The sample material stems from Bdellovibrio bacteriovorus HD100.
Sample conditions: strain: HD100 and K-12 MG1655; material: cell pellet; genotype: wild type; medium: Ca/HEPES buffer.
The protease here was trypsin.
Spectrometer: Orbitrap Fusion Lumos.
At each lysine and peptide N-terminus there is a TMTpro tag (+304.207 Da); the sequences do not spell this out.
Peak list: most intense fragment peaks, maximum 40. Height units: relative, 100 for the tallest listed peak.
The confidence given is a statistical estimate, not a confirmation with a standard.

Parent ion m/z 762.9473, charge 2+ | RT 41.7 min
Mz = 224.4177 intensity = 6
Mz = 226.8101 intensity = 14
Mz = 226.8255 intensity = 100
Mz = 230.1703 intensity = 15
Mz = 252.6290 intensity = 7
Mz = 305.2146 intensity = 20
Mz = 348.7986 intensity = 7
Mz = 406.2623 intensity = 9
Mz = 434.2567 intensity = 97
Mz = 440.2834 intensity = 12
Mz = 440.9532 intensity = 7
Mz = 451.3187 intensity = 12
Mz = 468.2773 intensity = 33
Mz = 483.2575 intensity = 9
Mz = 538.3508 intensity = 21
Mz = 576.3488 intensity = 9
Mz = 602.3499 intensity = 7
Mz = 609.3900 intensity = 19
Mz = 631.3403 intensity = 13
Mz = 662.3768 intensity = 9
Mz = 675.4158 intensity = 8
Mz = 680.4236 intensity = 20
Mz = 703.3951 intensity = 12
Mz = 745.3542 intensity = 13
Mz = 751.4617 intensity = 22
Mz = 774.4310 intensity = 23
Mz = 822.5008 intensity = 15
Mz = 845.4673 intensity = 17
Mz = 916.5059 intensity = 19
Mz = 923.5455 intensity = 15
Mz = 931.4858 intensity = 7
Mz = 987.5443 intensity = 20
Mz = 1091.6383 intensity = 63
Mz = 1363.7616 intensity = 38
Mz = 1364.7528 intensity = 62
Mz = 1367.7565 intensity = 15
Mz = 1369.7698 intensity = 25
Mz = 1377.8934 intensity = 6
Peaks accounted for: 434.2567 = b1 | 1091.6383 = y9 | 774.4310 = b5 | 751.4617 = y5 | 538.3508 = y2 | 680.4236 = y4 | 305.2146 = intact tag | 987.5443 = b8 | 916.5059 = b7 | 609.3900 = y3 | 845.4673 = b6 | 923.5455 = y7 | 822.5008 = y6 | 451.3187 = y1 | 703.3951 = b4 | 483.2575 = internal-PATAAA | 406.2623 = a1 | 602.3499 = b3
Interpretation: EPATAAAASK
ID confidence: 99%
Also possible: none in contention
Calculated mass: 1523.8805 Da; Intensity explained: 51%; Backbone bonds with an ion: 8 of 9; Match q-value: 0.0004; Protein: Putative transcriptional regulator (Bd3101, Q6MIQ0); Location: 144-153; Protein's organism: Bdellovibrio bacteriovorus